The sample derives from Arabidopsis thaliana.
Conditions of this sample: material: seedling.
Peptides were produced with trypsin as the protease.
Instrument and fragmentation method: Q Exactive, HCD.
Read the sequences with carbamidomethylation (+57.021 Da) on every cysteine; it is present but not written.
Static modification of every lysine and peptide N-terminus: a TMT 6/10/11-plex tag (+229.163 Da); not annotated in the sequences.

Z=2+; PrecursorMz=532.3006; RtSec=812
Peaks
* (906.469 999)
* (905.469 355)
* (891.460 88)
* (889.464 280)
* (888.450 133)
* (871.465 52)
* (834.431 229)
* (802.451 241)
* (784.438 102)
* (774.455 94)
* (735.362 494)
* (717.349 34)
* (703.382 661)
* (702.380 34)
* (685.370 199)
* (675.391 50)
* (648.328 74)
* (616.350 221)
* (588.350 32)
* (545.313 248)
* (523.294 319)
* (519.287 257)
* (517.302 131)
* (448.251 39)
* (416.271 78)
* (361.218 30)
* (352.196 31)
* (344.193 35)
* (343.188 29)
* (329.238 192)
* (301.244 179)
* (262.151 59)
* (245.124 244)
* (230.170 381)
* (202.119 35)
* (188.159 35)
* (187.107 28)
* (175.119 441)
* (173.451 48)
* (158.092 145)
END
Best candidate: VSEASVSR, firm, 99%
Molecular formula: C41[13C]4H79N12[15N]O16
Theoretical neutral mass: 1062.5872 Da
Error: -0.5 ppm
Intensity explained: 67%
Precursor neutral mass: 1062.587 Da
Fragment assignments:
158.092 y1-NH3
175.119 y1
187.107 internal SV
230.170 intact tag
245.124 y2-NH3
262.151 y2
301.244 a1
329.238 b1
344.193 y3-NH3
361.218 y3
416.271 b2
448.251 y4
519.287 y5
523.294 parent-H2O^2
545.313 b3
616.350 b4
648.328 y6
675.391 a5
685.370 b5-H2O
703.382 b5
717.349 y7-H2O
735.362 y7
774.455 a6
784.438 b6-H2O
802.451 b6
871.465 b7-H2O